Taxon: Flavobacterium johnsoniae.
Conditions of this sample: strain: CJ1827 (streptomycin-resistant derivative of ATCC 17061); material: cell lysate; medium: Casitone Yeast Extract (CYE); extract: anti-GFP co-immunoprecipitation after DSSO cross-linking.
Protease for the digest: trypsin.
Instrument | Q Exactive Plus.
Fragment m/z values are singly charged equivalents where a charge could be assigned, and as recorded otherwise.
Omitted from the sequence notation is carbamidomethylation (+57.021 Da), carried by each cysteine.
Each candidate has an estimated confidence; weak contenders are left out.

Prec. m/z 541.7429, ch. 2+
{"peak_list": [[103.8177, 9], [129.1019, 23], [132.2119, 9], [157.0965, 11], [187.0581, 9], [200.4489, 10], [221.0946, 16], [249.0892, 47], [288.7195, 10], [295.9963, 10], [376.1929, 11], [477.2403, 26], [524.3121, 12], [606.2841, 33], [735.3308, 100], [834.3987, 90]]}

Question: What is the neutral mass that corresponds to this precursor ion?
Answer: Taking the proton mass 1.00728 off the m/z and then multiplying by 2 gives 1081.471 Da.

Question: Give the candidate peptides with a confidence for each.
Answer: M(+15.99)TVEETSNR [very high, 99%]

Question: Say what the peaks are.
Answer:
y6: 735.3308
y7: 834.3987
b2: 249.0892
y5: 606.2841
y4: 477.2403
a2: 221.0946
y3: 376.1929

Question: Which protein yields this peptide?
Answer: Calcineurin-like phosphoesterase (SAMN05444388_102505, A0A1M5JGP1), residues 1030 to 1038.

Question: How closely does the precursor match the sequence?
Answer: Calculated m/z: 541.7428; error: +0.2 ppm.

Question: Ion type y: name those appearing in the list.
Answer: y3, y4, y5, y6 and y7.